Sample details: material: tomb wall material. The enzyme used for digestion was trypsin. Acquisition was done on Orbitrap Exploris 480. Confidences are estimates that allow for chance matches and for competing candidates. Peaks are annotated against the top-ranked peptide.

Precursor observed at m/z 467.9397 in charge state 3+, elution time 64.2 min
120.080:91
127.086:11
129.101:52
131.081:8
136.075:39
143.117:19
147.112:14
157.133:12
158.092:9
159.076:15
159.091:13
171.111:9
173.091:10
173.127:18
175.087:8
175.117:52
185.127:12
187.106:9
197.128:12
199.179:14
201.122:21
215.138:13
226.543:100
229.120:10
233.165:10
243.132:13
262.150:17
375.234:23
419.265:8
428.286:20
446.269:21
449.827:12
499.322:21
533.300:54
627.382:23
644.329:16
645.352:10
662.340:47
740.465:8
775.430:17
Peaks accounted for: 175.117 = y1 +R | 262.150 = y2 +S | 375.234 = y3 +L | 446.269 = y4 +A | 533.300 = y5 +S | 662.340 = y6 +E | 775.430 = y7 +L | 428.286 = b4 | 499.322 = b5 +A | 627.382 = b6 +Q | 740.465 = b7 +L | 158.092 = y1-17 | 644.329 = y6-18
Suggested sequence: KVSLAQLESALSR 99%
Bond coverage: 9 of 12
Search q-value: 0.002
Observed mass: 1400.797 Da
Residues the ladder does not order: K1-L4